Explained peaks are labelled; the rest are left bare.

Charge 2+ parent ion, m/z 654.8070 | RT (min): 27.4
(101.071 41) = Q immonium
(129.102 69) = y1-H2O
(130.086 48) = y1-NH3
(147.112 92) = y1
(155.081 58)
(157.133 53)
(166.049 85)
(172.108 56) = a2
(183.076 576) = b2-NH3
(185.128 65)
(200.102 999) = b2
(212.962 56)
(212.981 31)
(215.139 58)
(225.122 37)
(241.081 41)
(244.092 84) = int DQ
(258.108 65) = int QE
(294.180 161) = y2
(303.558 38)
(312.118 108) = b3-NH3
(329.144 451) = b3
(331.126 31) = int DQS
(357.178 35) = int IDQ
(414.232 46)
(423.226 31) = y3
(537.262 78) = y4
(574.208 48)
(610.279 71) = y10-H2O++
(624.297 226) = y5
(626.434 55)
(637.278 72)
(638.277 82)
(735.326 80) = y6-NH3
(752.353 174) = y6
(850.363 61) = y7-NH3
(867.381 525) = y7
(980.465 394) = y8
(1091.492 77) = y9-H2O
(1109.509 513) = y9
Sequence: AQEIDQSNEFK - 99%
Chemical formula: C55H85N15O22 | Precursor error: +0.1 ppm | Matched intensity: 86% | Backbone bonds with an ion: 9 of 10 | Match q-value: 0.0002 | Taxon: Bos taurus | Termini: one end was not made by the enzyme | Residues the ladder does not order: A1-Q2

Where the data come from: Organism of origin: Bos taurus. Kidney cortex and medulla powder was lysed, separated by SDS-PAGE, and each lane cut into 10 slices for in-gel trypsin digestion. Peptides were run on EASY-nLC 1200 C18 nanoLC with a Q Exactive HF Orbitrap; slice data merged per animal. The sample: strain: German Holstein; material: kidney cortex and medulla; medium: total mixed ration, 15% crude protein. Enzyme used for proteolysis: trypsin. The mass spectrometer was Q Exactive HF.